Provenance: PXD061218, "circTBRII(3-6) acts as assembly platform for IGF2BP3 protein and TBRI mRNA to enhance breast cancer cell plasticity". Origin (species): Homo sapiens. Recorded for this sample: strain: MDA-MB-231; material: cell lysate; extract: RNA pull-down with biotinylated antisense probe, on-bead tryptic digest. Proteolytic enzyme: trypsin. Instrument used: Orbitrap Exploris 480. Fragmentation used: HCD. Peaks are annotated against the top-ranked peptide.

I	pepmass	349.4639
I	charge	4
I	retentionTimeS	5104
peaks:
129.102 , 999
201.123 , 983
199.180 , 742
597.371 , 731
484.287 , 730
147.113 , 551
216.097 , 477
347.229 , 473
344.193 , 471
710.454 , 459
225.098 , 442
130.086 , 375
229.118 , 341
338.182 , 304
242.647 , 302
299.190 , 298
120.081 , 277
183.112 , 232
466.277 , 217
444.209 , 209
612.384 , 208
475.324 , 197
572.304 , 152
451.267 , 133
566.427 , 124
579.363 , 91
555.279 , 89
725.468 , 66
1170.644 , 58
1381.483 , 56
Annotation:
147.113  y1+
347.229  y3+
484.287  y4+
242.647  y4++
597.371  y5+
299.190  y5++
710.454  y6+
344.193  b3+
572.304  b5+
129.102  y1-H2O+
130.086  y1-NH3+
466.277  y4-H2O+
579.363  y5-H2O+
555.279  b5-NH3+
183.112  int(SL-H2O)
201.123  int(SL)
216.097  int(SQ)
225.098  int(HS)
229.118  int(LD)
338.182  int(IHS)
444.209  int(SQLD)
451.267  int(IIHS)
Likeliest peptide: KSQLDIIIHSLK (99%)
Elemental formula: C63H111N17O18 | Theoretical neutral mass: 1393.8293 Da | Precursor error: -2.0 ppm | Intensity explained: 84% | Bonds covered: 7 of 11 | Source protein: X-ray repair cross-complementing protein 5 (XRCC5, P13010) | Location: 144-155 | Organism: Homo sapiens | Peptide ends: one end was not made by the enzyme | Residues whose order the peaks leave open: K1-Q3, L4-D5, S10-L11